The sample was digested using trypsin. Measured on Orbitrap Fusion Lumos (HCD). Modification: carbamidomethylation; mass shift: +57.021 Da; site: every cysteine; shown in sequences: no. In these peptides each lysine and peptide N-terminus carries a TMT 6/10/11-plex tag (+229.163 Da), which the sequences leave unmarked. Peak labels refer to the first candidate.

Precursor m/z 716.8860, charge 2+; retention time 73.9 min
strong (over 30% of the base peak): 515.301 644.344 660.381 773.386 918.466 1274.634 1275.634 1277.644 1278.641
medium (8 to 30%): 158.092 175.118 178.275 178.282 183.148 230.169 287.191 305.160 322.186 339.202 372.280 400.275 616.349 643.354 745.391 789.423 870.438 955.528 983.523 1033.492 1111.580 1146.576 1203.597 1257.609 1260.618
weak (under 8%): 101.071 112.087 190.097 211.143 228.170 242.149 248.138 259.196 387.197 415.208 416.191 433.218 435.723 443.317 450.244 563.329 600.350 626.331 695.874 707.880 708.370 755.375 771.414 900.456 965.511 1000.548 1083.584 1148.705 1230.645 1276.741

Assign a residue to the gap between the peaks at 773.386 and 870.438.
They sit 97.052 apart, and that matches proline (P) (residue mass 97.053).

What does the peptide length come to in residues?
10 residues long.

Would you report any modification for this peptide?
No, none to report.

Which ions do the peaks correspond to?
| m/z | ion |
|---|---|
| 175.118 | y1 |
| 322.186 | y2 |
| 450.244 | y3 |
| 563.329 | y4 |
| 660.381 | y5 |
| 789.423 | y6 |
| 918.466 | y7 |
| 1033.492 | y8 |
| 1146.576 | y9 |
| 287.191 | b1 |
| 400.275 | b2 |
| 515.301 | b3 |
| 644.344 | b4 |
| 773.386 | b5 |
| 870.438 | b6 |
| 983.523 | b7 |
| 1111.580 | b8 |
| 158.092 | y1-NH3 |
| 305.160 | y2-NH3 |
| 433.218 | y3-NH3 |
| 643.354 | y5-NH3 |
| 771.414 | y6-H2O |
| 900.456 | y7-H2O |
| 626.331 | b4-H2O |
| 755.375 | b5-H2O |
| 965.511 | b7-H2O |
| 259.196 | a1 |
| 372.280 | a2 |
| 616.349 | a4 |
| 745.391 | a5 |
| 955.528 | a7 |
| 1083.584 | a8 |
| 707.880 | parent-H2O^2 |
| 708.370 | parent-NH3^2 |
| 183.148 | int. PL-CO |
| 211.143 | int. PL |
| 242.149 | int. LQ |
| 339.202 | int. PLQ |
| 101.071 | immonium Q |
| 112.087 | immonium R-NH3 |
| 230.169 | intact tag |

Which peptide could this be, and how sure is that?
GIDEEPLQFR, 0.99

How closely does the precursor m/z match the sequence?
The m/z should be 716.8853 in theory, so the error is +1.0 ppm.

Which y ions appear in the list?
y1, y2, y3, y4, y5, y6, y7, y8 and y9.

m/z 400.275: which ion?
The annotation at m/z 400.275 is b2, which stands for the first 2 residues (GI), charge 1+.